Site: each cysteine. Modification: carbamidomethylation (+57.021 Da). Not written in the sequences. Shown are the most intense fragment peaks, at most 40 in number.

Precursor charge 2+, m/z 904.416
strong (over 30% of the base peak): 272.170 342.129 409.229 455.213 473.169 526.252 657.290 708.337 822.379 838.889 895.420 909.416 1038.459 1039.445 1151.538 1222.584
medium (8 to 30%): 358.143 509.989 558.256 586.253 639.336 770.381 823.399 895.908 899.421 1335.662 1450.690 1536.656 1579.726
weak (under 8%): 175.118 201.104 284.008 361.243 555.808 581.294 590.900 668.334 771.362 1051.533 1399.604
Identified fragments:
175.118: y1 +R
272.170: y2 +P
409.229: y3 +H
708.337: y6 +PSD
822.379: y7 +N
909.416: y8 +S
455.213: y8 2+
1038.459: y9 +E
1151.538: y10 +L
1222.584: y11 +A
1335.662: y12 +L
668.334: y12 2+
1450.690: y13 +D
1579.726: y14 +E
838.889: y15 2+ +P
358.143: b3 +MPE
473.169: b4 +D
586.253: b5 +L
657.290: b6 +A
770.381: b7 +L
899.421: b8 +E
1399.604: b13
1536.656: b14 +H
201.104: a2
558.256: a5
895.420: precursor-H2O 2+
895.908: precursor-NH3 2+
342.129: internal-PED
526.252: internal-PEDLA
639.336: internal-PEDLAL
Top candidate: MPEDLALESNPSDHPR, very strong
PTMs: none; Monoisotopic mass: 1806.8207 Da; Matched intensity: 91%; Bonds covered: 13 of 15; Protein: Cyclin-Y-like protein 1 (CCNYL1, Q8N7R7); Taxon: Homo sapiens; Observed mass: 1806.817 Da; Order not shown by the fragments: P11-D13

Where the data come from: This one is from Homo sapiens. Ions fragmented via HCD.